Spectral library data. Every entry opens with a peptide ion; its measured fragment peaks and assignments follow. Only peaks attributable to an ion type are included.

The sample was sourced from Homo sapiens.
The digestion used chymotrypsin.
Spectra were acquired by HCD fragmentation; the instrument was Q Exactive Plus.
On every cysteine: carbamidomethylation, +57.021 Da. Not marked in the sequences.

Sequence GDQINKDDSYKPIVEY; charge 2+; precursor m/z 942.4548
101.071 (535) "immonium Q"; 136.076 (99) "immonium Y"; 173.055 (156) "b2"; 182.082 (89) "y1"; 183.149 (624) "int. PI-28"; 201.123 (131) "int. VE-28"; 211.144 (669) "int. PI"; 229.118 (417) "int. VE"; 243.145 (128) "int. NK"; 283.106 (64) "b3-18"
293.113 (250) "y2-18"; 301.114 (999) "b3"; 310.212 (459) "int. PIV"; 311.125 (76) "y2"; 339.238 (99) "int. KPI"; 386.204 (122) "a4"; 410.193 (147) "y3"; 414.197 (202) "b4"; 438.307 (206) "int. KPIV"; 439.255 (371) "int. PIVE"
528.243 (94) "b5"; 620.329 (737) "y5"; 681.318 (181) "b12^2"; 735.858 (67) "y12^2"; 737.861 (85) "b13^2"; 738.357 (147) "b13^2 iso1"; 748.423 (178) "y6"; 771.365 (129) "b7"; 787.396 (147) "b14^2"; 851.912 (115) "b15^2"
852.413 (146) "b15^2 iso1"; 856.429 (80) "y14^2"; 886.385 (226) "b8"; 933.453 (104) "prec-18^2"; 973.413 (107) "b9"; 998.521 (84) "y8"; 1108.490 (74) "a10"; 1113.537 (64) "y9"; 1118.469 (73) "b10-18"; 1119.468 (111) "b10-17"
1136.481 (350) "b10"; 1228.580 (174) "y10"; 1247.551 (66) "b11-17"; 1264.575 (541) "b11"; 1356.665 (89) "y11"; 1470.717 (180) "y12"
How sure: confident, 99%

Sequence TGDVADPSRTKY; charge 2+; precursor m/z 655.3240
131.082 (45) "a2"; 136.076 (34) "immonium Y"; 159.076 (77) "b2"; 182.082 (27) "y1"; 187.108 (69) "int. DV-28"; 215.103 (52) "int. DV"; 256.094 (41) "b3-18"; 272.125 (30) "int. GDV"; 274.103 (730) "b3"; 286.139 (42) "int. DVA"
300.118 (31) "int. DPS"; 345.176 (219) "a4"; 355.162 (34) "b4-18"; 373.172 (124) "b4"; 376.209 (34) "y6^2"; 416.215 (29) "a5"; 426.195 (57) "b5-18"; 444.209 (74) "b5"; 518.776 (51) "y9^2"; 541.220 (29) "b6-18"
559.234 (109) "b6"; 564.786 (27) "b11^2"; 570.336 (215) "int. PSRTK"; 576.284 (52) "y10^2"; 646.312 (51) "prec-18^2"; 646.808 (59) "prec-17^2"; 734.380 (41) "y6-17"; 751.409 (999) "y6"; 866.437 (217) "y7"; 937.473 (370) "y8"
How sure: confident, 99%

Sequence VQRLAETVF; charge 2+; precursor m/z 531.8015
102.055 (35) "immonium E"; 120.081 (852) "immonium F"; 157.133 (24) "int. LA-28"; 166.086 (999) "y1"; 173.129 (131) "int. TV-28"; 183.113 (28) "int. TV-18"; 185.128 (25) "int. LA"; 201.123 (77) "int. TV"; 228.135 (33) "b2"; 265.154 (91) "y2"
349.203 (34) "b6^2"; 384.237 (59) "b3"; 390.722 (131) "b7-18^2"; 399.729 (100) "b7^2"; 497.320 (30) "b4"; 568.357 (84) "b5"; 697.399 (290) "b6"; 770.451 (97) "a7"; 780.436 (442) "b7-18"; 798.447 (635) "b7"
835.465 (35) "y7"; 869.519 (288) "a8"; 879.497 (30) "b8-18"; 897.515 (284) "b8"
How sure: confident, 99%